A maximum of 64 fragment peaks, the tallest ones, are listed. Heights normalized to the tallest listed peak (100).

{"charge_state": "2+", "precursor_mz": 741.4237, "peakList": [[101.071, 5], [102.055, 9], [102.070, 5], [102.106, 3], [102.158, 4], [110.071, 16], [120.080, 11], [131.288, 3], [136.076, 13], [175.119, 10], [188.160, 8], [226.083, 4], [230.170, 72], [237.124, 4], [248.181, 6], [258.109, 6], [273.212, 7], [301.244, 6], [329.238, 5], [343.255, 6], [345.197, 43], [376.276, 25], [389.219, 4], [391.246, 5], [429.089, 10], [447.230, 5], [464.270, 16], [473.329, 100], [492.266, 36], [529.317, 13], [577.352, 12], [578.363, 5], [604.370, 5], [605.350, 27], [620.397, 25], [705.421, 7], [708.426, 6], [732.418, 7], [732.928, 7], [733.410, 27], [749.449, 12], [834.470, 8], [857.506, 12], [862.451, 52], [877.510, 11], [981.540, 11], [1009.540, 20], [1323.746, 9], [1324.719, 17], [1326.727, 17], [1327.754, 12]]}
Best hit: [TMT6plex]-DFIQEFPK[TMT6plex] (almost certain)
Mass error: -0.2 ppm
Bond coverage: 7 of 7
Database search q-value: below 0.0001
Protein's organism: Rattus norvegicus
Measured neutral mass: 1480.833 Da
Identified fragments: 376.276 = y1, 473.329 = y2, 620.397 = y3, 345.197 = b1, 492.266 = b2, 605.350 = b3, 733.410 = b4, 862.451 = b5, 464.270 = a2, 577.352 = a3, 732.418 = precursor-H2O++, 258.109 = internal QE, 389.219 = internal FIQ, 101.071 = imm. Q, 102.055 = imm. E, 120.080 = imm. F, 230.170 = intact tag

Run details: Sample source (organism): Rattus norvegicus. Digested with trypsin. Data acquired on LTQ Orbitrap Elite.